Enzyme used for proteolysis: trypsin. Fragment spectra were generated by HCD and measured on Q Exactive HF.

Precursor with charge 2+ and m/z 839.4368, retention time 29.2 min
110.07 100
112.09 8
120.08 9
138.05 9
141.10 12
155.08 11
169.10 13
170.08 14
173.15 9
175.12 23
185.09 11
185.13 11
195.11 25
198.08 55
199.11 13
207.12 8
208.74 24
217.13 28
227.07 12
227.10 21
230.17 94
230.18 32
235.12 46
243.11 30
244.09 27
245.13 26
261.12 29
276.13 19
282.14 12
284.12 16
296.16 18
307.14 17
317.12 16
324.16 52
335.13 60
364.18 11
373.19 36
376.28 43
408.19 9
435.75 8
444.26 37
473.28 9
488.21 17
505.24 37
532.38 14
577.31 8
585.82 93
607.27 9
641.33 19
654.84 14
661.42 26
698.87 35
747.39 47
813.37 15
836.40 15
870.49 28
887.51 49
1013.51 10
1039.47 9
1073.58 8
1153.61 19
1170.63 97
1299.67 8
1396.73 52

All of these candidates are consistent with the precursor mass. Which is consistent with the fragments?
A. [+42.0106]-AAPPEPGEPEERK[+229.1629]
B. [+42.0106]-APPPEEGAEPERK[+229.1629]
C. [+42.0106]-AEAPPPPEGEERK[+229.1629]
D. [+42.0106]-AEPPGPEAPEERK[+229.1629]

A, peptide [+42.0106]-AAPPEPGEPEERK[+229.1629]. b and y ions that find a matching peak: 13 for A, 4 for B, 6 for C and 4 for D.

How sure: very high, 99%
Peaks accounted for: y1 (376.28), y2 (532.38), y3 (661.42), y5 (887.51), y7 (1073.58), y8 (1170.63), y8(2+) (585.82), y9 (1299.67), y10 (1396.73), y10(2+) (698.87), y11(2+) (747.39), b2 (185.09), b3 (282.14), y5-NH3 (870.49), y8-NH3 (1153.61), y8-NH3(2+) (577.31), y9-H2O(2+) (641.33), internal EPG (284.12), internal PPE (324.16), internal PPEPGE (607.27), Imm-R-NH3 (112.09), intact tag (230.17)